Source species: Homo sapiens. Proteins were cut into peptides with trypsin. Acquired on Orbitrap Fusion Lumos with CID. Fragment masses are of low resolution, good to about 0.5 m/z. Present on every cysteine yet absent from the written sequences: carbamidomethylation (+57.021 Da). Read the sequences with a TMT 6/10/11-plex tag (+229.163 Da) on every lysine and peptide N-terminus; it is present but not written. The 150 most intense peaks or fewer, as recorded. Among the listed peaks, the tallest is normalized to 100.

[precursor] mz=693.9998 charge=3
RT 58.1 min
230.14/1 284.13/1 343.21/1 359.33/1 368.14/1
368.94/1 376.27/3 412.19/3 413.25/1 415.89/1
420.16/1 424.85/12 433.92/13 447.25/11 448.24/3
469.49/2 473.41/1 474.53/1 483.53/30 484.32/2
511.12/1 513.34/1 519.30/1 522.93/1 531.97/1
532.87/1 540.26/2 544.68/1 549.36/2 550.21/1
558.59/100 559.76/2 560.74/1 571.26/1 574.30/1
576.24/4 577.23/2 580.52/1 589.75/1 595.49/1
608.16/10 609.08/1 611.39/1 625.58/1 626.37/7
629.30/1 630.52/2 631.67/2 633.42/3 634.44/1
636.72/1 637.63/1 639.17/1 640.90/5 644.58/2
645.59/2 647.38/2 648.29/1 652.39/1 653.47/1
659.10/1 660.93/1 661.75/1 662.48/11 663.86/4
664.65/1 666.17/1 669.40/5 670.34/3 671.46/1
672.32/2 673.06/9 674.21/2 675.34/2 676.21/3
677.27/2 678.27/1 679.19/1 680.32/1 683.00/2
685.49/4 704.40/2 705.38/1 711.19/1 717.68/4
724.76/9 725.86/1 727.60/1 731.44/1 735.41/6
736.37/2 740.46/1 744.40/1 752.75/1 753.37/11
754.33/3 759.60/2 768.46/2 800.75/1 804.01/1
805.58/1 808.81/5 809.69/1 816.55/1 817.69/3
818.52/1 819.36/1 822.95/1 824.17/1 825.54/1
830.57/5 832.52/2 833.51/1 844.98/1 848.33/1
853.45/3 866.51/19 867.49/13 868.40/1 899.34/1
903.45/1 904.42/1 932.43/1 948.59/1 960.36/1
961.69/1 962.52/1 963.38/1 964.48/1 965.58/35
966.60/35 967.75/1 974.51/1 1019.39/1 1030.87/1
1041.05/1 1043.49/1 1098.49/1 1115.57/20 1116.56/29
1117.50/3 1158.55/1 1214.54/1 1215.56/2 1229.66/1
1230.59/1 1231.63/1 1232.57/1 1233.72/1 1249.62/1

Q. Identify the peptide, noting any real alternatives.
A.
1. YDGSTIVPGEQGAEYQH: 99%

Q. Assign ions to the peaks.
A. 433.92 b6^2, 447.25 y3, 448.24 y3 iso1, 483.53 b7^2, 549.36 y10-H2O^2, 558.59 y10^2, 576.24 y4, 608.16 y11^2, 647.38 y5, 648.29 y5 iso1, 704.40 y6, 705.38 y6 iso1, 735.41 b5-H2O, 736.37 b5-H2O iso1, 753.37 b5, 754.33 b5 iso1, 817.69 b14^2, 832.52 y7, 833.51 y7 iso1, 866.51 b6, 867.49 b6 iso1, 965.58 b7, 1115.57 y10

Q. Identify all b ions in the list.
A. b5, b6, b7 and b14.

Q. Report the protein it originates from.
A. Coactosin-like protein (COTL1, Q14019), residues 31 to 47.